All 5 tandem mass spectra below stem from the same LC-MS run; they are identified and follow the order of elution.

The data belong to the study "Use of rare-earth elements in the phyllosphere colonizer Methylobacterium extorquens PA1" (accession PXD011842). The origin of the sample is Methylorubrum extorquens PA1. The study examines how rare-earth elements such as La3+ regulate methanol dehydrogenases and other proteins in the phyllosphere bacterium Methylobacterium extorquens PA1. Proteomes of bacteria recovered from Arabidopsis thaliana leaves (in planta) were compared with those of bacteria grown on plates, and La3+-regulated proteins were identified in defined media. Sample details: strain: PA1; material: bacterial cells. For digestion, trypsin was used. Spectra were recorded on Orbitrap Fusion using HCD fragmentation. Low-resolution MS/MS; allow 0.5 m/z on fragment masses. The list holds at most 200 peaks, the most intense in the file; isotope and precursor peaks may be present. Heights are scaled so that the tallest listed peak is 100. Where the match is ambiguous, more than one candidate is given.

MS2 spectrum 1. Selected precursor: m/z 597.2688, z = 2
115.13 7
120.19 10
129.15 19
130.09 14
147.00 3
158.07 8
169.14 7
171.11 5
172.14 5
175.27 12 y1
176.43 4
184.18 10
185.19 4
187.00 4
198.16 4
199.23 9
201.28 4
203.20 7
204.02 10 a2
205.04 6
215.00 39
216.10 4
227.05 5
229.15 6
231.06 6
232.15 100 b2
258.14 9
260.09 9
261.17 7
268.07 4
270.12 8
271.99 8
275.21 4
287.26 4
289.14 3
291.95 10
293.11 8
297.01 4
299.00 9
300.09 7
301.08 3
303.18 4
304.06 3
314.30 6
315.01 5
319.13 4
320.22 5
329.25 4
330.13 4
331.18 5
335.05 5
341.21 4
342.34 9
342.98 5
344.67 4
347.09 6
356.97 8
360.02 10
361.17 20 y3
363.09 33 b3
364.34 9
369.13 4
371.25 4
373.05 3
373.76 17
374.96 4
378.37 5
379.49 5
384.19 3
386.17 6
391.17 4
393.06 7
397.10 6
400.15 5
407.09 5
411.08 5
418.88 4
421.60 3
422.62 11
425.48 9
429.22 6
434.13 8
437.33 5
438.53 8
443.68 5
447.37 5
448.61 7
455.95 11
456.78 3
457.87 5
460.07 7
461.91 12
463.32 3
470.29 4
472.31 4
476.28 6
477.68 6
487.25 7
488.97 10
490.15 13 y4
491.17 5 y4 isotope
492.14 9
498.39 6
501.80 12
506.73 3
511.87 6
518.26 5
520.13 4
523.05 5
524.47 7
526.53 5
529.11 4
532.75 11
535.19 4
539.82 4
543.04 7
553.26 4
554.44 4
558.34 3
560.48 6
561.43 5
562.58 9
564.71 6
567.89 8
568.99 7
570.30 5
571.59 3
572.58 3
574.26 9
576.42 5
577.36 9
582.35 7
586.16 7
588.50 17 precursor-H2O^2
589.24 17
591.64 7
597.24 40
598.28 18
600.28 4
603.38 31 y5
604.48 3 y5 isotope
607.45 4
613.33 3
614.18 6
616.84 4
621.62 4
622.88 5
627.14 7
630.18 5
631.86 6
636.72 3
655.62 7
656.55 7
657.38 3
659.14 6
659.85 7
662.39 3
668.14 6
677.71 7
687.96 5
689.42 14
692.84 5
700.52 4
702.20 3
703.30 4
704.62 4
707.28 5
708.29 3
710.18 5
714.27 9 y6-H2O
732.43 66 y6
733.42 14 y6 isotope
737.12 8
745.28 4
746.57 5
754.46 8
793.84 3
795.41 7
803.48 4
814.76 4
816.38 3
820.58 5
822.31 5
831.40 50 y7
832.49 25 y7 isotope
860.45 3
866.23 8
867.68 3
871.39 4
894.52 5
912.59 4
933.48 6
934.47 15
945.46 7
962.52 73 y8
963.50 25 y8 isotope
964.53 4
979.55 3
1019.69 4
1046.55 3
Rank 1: AC[+57.0215]MVEIEGER 99%
Share of listed intensity explained: 30%; Backbone bonds with an ion: 7 of 9; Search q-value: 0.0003

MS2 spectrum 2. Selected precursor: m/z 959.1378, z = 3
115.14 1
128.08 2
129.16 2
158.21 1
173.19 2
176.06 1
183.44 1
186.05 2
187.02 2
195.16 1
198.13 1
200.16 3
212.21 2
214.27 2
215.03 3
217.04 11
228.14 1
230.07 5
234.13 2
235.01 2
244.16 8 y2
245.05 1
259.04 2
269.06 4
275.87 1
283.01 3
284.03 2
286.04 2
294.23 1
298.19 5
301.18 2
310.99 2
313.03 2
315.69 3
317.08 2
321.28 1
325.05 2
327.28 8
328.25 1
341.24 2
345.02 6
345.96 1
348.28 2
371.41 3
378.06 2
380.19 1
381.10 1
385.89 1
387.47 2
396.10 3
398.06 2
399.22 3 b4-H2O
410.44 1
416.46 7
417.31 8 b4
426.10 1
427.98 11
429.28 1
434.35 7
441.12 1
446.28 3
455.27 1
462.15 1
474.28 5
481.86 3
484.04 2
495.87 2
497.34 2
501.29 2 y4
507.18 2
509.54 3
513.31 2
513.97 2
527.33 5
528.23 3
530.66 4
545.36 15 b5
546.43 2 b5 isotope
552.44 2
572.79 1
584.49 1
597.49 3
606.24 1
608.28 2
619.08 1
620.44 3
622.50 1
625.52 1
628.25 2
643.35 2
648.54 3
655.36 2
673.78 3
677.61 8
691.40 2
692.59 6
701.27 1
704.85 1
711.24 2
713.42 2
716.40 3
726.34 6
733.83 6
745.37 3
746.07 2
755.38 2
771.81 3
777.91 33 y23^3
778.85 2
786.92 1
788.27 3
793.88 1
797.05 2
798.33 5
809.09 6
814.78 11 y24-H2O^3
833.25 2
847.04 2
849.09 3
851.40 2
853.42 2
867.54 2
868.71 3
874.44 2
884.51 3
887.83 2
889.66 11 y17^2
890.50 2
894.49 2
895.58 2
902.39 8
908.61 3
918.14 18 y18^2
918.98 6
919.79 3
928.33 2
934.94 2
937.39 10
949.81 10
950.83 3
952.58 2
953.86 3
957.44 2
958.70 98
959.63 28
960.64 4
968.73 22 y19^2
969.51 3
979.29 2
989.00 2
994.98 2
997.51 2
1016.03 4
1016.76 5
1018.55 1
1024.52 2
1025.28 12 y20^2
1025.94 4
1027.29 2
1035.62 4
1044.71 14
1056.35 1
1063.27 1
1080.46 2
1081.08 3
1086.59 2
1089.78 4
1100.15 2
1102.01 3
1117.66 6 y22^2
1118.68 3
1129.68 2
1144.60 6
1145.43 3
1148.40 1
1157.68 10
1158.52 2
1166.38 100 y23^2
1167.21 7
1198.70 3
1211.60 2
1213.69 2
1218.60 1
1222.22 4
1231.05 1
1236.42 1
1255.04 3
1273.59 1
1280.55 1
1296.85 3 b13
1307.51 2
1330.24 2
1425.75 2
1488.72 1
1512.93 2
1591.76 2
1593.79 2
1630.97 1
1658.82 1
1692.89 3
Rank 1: VTDTQPGQLTGPTNGPNGPRADAEWAPK 90%
Share of listed intensity explained: 29%; Backbone bonds with an ion: 10 of 27; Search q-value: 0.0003

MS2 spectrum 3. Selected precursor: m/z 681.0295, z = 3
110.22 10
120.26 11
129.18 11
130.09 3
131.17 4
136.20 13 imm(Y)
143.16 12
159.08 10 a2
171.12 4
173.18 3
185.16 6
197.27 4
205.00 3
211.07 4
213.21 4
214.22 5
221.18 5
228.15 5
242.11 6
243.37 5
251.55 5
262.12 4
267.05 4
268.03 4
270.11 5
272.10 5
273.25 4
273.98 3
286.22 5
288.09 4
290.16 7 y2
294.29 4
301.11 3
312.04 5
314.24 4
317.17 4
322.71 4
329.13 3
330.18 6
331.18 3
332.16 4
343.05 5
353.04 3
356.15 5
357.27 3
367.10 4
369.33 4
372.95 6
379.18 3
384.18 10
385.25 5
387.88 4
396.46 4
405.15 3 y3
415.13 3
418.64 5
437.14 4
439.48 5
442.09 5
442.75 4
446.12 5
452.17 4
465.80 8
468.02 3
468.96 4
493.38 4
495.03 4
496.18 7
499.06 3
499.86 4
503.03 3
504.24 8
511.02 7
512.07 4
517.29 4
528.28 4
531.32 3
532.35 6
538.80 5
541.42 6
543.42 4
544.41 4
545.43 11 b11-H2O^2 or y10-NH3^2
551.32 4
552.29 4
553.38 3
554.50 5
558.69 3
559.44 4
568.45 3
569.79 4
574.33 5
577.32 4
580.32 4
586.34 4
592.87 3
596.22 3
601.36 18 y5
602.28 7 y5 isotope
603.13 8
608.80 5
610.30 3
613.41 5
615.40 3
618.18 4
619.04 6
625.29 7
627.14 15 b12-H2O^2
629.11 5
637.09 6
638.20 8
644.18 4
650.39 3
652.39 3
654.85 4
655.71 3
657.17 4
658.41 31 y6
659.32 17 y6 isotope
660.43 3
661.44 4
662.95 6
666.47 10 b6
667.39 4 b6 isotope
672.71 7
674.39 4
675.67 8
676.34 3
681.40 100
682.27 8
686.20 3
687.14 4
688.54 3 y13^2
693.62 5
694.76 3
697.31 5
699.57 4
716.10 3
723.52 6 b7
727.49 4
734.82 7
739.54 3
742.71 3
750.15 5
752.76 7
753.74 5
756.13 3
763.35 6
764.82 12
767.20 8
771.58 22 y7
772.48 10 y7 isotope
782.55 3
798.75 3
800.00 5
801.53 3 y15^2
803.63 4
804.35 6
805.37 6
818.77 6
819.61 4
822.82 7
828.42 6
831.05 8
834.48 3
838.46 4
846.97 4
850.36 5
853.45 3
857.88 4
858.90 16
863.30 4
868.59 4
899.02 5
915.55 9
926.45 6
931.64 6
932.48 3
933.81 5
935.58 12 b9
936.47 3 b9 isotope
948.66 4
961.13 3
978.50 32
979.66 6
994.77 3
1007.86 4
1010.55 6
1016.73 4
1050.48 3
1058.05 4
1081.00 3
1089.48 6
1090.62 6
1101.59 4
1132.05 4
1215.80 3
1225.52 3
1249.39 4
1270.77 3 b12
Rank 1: SVRPLLGPDATYLGPVDDR 99%
Share of listed intensity explained: 18%; Backbone bonds with an ion: 9 of 18; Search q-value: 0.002

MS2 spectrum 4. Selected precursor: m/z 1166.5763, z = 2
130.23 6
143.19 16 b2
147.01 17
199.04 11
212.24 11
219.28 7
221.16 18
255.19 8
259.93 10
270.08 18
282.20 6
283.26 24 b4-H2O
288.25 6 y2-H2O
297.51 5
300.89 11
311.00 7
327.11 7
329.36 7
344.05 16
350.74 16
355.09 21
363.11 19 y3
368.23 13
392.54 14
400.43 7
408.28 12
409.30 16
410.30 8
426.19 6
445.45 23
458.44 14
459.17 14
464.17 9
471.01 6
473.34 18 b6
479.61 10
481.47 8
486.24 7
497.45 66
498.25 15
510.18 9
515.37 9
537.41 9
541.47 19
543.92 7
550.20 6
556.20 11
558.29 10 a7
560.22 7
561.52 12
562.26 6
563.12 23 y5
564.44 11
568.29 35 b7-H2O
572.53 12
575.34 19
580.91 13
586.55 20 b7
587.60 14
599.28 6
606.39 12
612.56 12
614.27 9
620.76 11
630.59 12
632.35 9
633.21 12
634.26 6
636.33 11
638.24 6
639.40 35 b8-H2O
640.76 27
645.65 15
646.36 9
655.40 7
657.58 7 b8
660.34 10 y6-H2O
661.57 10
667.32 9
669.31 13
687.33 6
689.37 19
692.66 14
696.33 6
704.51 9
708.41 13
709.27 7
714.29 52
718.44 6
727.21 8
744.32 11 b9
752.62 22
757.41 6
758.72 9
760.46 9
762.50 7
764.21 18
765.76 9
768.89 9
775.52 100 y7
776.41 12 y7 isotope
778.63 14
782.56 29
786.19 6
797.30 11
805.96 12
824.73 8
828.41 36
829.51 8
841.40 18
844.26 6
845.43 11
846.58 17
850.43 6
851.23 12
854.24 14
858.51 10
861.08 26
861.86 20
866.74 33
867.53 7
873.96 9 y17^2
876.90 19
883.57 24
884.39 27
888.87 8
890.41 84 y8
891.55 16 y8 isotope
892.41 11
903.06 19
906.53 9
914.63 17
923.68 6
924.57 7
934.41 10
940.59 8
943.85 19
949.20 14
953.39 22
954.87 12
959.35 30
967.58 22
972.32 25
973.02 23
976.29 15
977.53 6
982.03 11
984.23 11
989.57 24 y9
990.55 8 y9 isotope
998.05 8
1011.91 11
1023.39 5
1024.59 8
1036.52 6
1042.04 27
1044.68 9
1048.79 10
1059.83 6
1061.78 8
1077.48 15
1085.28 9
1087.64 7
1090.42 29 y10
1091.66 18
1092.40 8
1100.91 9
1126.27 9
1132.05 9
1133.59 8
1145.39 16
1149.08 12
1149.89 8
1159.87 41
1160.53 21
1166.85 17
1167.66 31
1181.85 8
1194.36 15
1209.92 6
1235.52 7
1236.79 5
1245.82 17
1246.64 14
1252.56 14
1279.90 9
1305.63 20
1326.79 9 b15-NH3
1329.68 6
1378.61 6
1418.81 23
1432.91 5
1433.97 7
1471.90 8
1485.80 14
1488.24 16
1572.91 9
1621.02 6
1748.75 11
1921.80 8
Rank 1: AAASATLASGVQTLTVDPDEAGMR 90%
Share of listed intensity explained: 19%; Backbone bonds with an ion: 11 of 23; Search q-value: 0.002

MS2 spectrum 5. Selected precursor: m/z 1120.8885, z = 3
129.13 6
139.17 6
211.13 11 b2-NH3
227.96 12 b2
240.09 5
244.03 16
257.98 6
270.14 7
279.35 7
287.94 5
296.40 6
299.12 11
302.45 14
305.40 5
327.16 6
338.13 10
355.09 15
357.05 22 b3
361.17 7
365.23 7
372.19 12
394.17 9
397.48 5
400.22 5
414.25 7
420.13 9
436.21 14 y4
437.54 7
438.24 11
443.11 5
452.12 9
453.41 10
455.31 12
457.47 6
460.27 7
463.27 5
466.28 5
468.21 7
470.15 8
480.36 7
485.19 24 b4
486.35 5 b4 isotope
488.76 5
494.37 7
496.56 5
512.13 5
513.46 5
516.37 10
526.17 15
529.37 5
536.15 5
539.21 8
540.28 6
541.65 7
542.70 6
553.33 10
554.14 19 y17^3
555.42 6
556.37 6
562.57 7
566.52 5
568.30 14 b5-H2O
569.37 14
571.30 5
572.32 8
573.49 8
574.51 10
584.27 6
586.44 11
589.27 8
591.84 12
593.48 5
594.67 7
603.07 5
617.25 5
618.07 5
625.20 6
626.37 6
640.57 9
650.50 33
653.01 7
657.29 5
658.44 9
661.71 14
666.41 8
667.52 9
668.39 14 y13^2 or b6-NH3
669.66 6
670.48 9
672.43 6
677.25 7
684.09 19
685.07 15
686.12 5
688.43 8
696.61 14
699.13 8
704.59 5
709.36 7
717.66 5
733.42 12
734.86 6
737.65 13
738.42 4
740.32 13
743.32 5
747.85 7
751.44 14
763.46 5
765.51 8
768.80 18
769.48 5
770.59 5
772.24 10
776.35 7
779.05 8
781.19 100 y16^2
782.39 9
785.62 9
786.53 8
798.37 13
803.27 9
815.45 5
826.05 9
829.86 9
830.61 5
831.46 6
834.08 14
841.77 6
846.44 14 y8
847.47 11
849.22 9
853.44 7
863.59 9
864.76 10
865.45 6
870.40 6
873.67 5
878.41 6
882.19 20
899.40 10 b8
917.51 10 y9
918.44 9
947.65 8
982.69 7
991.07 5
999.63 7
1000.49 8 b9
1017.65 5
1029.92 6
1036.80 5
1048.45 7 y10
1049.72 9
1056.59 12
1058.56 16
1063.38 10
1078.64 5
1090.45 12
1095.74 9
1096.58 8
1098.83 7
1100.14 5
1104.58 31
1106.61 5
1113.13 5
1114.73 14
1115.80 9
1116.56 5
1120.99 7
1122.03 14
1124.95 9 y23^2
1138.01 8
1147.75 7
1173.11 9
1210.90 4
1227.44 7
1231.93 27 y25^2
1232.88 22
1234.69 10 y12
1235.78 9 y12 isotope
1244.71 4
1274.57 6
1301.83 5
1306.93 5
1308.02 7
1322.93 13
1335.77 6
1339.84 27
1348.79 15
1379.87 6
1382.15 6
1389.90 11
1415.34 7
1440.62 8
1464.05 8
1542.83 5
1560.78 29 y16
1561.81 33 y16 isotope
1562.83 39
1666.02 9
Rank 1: LNEQTVTLTIDGESVTVPAGTSVMAAAMHMGTK 99%
Share of listed intensity explained: 21%; Backbone bonds with an ion: 13 of 32; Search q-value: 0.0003